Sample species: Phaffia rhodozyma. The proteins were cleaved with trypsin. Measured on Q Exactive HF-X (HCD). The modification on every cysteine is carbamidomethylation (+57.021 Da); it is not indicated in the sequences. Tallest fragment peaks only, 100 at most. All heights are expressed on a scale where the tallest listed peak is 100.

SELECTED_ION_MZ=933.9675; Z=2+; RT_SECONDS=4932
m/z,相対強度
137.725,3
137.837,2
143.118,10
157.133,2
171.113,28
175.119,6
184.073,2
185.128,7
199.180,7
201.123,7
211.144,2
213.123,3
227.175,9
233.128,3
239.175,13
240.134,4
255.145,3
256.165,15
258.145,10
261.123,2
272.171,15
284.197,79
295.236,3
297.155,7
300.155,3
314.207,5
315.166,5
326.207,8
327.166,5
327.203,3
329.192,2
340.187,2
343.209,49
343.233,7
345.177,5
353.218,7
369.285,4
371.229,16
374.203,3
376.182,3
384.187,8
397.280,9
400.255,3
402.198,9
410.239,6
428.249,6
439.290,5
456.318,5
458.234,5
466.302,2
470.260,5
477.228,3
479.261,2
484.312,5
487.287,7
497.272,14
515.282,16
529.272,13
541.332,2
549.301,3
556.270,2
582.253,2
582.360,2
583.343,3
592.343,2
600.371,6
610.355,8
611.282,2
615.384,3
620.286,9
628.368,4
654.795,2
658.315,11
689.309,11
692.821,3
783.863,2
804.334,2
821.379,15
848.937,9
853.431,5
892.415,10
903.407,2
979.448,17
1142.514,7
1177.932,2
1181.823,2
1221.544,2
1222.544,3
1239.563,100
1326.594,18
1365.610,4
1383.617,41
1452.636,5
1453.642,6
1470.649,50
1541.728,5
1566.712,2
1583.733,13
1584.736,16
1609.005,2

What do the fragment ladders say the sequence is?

For the precursor at m/z 933.9675 in charge state 2+, the neutral mass is 1865.920 Da.

The y series is read from the C-terminus and starts from water plus a proton (19.018):
y1 175.119: +156.101 = R
y2 272.171: +97.052 = P
y3 343.209: +71.038 = A
y4 458.234: +115.025 = D
y5 529.272: +71.038 = A
y6 658.315: +129.043 = E
y7 821.379: +163.064 = Y
y8 892.415: +71.036 = A
y9 979.448: +87.033 = S
y10 1142.514: +163.066 = Y
y11 1239.563: +97.049 = P
y12 1326.594: +87.031 = S
y13 1383.617: +57.023 = G
y14 1470.649: +87.032 = S
y15 1583.733: +113.084 = L/I
The gap from the last y ion to the whole peptide (MH+) is 283.19, which corresponds to an unread stretch

b series, read from the N-terminus, beginning at a proton (1.007):
b2 171.113: +170.106 = a gap that may be A + V, or G + L/I (this step gives no order)
b3 284.197: +113.084 = L/I
b4 397.280: +113.083 = L/I
b5 484.312: +87.032 = S
b6 541.332: +57.020 = G
b7 628.368: +87.036 = S

What the steps support is {170.106}LLSGSPYSAYEADAPR; they leave the rest open. Any L could be I.

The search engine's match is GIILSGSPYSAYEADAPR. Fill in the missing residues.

- GI: calculated 170.106, observed 170.106
Calculated mass 1865.916 Da; observed 1865.920 Da.

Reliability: high
Peak annotations: 1239.563: y11, 284.197: b3, 1470.649: y14, 343.209: y3, 1383.617: y13, 171.113: b2, 1326.594: y12, 979.448: y9, 371.229: internal ILSG, 1584.736: y15 isotope, 821.379: y7, 272.171: y2, 529.272: y5, 1583.733: y15, 658.315: y6, 143.118: a2, 258.145: internal LSG, 892.415: y8, 397.280: b4, 227.175: internal II, 620.286: y11++, 610.355: b7-H2O, 199.180: internal II-CO, 1142.514: y10, 201.123: internal LS, 600.371: a7, 175.119: y1, 1453.642: y14-H2O isotope, 456.318: a5, 345.177: internal LSGS, 458.234: y4, 484.312: b5, 1452.636: y14-H2O, 314.207: internal ILS, 240.134: internal LSG-H2O, 628.368: b7, 1365.610: y13-H2O, 369.285: a4, 255.145: y2-NH3, 233.128: internal PY-CO, 1222.544: y11-NH3, 466.302: b5-H2O, 1566.712: y15-NH3, 261.123: internal PY, 541.332: b6, 582.253: internal PYSAY, 611.282: y11-H2O++, 783.863: y15-NH3++, 654.795: y12-H2O++, 1221.544: y11-H2O